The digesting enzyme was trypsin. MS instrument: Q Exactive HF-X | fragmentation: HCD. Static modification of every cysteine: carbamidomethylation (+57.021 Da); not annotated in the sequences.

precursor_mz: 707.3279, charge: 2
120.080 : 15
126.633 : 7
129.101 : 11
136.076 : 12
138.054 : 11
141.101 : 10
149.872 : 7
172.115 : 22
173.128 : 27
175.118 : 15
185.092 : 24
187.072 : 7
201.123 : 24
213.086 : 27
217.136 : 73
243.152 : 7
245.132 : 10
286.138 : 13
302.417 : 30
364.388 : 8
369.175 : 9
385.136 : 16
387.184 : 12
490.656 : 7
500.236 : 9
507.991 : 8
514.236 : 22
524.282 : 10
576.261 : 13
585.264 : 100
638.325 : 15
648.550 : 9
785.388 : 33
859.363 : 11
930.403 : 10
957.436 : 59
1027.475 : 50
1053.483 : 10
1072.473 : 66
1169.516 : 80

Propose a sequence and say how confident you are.
1. MIPDGDFNSYVR 0.99

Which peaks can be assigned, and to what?
m/z 585.264: y10²⁺
m/z 1169.516: y10
m/z 217.136: a2
m/z 1072.473: y9
m/z 957.436: y8
m/z 785.388: y6
m/z 213.086: internal-PD
m/z 185.092: internal-PD-CO
m/z 514.236: b5
m/z 385.136: internal-PDGD
m/z 120.080: immonium F
m/z 175.118: y1
m/z 638.325: y5
m/z 576.261: y10-H2O²⁺
m/z 136.076: immonium Y
m/z 245.132: b2
m/z 524.282: y4

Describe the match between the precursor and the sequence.
Theory gives m/z 707.3270; the error is then +1.3 ppm.

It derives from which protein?
Complement C4-A (C4A, P0C0L4), residues 968 to 979 (shared; other genes: 1).

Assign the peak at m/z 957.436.
m/z 957.436 = y8; the last 8 residues (GDFNSYVR), charge 1+.

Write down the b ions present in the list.
b2 and b5.